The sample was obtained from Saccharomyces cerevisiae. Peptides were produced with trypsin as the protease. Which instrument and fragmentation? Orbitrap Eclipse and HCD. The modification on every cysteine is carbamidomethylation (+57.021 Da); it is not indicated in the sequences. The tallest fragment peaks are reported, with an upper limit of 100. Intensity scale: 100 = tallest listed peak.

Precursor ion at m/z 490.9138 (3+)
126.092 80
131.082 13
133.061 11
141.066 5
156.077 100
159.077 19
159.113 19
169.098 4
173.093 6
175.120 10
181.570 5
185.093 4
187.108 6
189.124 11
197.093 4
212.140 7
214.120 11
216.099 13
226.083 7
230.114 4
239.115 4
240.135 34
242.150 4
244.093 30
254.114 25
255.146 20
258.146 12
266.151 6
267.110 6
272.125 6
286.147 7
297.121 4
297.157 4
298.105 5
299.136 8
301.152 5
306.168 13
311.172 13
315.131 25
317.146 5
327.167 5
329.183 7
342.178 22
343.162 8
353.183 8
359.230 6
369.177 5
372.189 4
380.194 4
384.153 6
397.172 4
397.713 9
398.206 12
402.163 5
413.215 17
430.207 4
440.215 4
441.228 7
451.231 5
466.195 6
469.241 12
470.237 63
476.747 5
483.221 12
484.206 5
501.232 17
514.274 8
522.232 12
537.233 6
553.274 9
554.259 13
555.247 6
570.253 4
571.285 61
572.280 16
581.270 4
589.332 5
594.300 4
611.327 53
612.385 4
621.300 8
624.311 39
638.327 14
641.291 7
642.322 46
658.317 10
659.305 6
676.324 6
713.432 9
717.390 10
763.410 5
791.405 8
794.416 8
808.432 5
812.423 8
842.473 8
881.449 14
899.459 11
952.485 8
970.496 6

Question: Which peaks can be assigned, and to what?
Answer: y1 156.08 | y2 255.15 | y3 342.18 | y4 413.22 | y5 470.24 | y6 571.29 | y6++ 286.15 | y7 642.32 | y8 812.42 | y9 899.46 | y10 970.50 | b2 159.08 | b3 258.15 | b4 372.19 | b5 501.23 | b7 659.31 | y6-H2O 553.27 | y7-H2O 624.31 | y8-H2O 794.42 | y8-H2O++ 397.71 | y8-NH3++ 398.21 | y9-H2O 881.45 | y9-H2O++ 441.23 | y10-H2O 952.49 | y10-H2O++ 476.75 | b2-H2O 141.07 | b3-H2O 240.14 | b5-H2O 483.22 | b5-NH3 484.21 | b6-H2O 554.26 | b6-NH3 555.25 | b7-H2O 641.29 | a2 131.08 | internal SV-CO 159.11 | internal SV-H2O 169.10 | internal AT 173.09 | internal SV 187.11 | internal VN 214.12 | internal GAS 216.10 | internal NE-H2O 226.08 | internal ATG 230.11 | internal K(ac)A 242.15 | internal NE 244.09 | internal NEA-H2O 297.12 | internal SVN 301.15 | internal ASK(ac)-H2O 311.17 | internal NEA 315.13 | internal TGAS 317.15 | internal ASK(ac) 329.18 | internal VNE 343.16 | internal NEAS 402.16 | Imm-K(ac)-NH3 126.09

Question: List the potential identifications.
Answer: ASVNEASK(ac)ATGASVH 99%

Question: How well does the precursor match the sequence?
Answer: The deviation from the calculated m/z of 490.9110 is +5.8 ppm.

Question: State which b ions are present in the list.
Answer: b2, b3, b4, b5 and b7.

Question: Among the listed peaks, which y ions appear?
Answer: y1, y2, y3, y4, y5, y6, y7, y8, y9 and y10.

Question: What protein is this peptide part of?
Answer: Protein YOP1 (YOP1, Q12402), residues 166 to 180.